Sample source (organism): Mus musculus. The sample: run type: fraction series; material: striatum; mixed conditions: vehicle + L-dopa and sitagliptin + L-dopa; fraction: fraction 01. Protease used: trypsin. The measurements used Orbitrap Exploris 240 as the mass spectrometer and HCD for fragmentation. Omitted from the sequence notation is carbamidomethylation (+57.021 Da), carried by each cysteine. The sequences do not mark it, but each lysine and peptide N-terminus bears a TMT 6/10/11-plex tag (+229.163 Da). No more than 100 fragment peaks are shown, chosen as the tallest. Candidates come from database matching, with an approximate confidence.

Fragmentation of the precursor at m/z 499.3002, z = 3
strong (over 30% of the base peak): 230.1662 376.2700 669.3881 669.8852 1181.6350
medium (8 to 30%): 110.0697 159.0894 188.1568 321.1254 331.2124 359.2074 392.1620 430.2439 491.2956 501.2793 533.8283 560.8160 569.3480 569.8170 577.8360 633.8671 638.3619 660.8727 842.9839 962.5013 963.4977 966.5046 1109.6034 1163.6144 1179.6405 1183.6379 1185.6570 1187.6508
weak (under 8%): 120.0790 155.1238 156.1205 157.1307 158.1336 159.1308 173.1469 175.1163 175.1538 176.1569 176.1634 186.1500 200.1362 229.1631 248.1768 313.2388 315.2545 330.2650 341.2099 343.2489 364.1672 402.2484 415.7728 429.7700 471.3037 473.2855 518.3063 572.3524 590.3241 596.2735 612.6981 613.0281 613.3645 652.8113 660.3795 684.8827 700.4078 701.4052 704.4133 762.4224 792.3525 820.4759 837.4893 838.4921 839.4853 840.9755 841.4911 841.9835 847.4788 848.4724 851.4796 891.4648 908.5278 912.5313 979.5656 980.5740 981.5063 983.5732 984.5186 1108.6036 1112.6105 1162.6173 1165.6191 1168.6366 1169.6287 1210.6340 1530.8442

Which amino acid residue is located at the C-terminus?
Lysine, i.e. K.

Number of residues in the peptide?
The peptide has 7 residues.

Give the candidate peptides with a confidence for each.
1. EAAKFDK: very high

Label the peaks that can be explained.
imm F 120.0790
cleaved tag 230.1662
a1 331.2124
b1 359.2074
y1 376.2700
a2 402.2484
b4++ 429.7700
b2 430.2439
a3 473.2855
y2 491.2956
b3 501.2793
y5++ 533.8283
b6++ 560.8160
y6++ 569.3480
y3 638.3619